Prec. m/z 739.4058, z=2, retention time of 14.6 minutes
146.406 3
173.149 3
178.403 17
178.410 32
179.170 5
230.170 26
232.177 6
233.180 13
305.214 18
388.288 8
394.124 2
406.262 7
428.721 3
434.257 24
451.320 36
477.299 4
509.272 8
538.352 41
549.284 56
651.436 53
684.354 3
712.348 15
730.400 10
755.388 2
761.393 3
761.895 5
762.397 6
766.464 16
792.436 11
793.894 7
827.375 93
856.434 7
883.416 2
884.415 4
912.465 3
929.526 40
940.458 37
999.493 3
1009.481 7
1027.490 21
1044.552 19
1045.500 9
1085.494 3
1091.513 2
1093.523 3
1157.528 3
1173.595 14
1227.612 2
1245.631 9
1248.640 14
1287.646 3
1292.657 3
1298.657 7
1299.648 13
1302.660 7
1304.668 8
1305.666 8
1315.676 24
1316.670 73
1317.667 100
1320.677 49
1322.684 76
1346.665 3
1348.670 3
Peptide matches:
* [+304.2071]-EDYDLSK[+304.2071] [confident]
Mods: a TMTpro tag on the N-terminus and a TMTpro tag on K7
Precursor error: +0.9 ppm
Explained intensity: 45%
Protein match: Secretogranin-3 (SCG3, Q8WXD2)
Species: Homo sapiens
Observed mass: 1476.797 Da
Peak assignments: whole tag at 305.214, DYD internal at 394.124, a1 at 406.262, b1 at 434.257, y1 at 451.320, y2 at 538.352, b2 at 549.284, y3 at 651.436, a3 at 684.354, b3 at 712.348, parent-H2O^2+ at 730.400, y4 at 766.464, b4 at 827.375, a5 at 912.465, y5 at 929.526, b5 at 940.458, a6 at 999.493, b6-H2O at 1009.481, b6 at 1027.490, y6 at 1044.552

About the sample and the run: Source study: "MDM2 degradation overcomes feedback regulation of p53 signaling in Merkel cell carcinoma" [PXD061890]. The sample is from Homo sapiens. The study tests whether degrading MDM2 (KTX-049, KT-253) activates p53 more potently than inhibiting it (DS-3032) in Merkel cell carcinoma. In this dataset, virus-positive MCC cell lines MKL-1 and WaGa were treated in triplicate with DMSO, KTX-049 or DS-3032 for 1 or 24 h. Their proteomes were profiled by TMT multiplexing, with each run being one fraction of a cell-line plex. Cleaved with trypsin. Instrument: Orbitrap Fusion Lumos (fragmentation by HCD).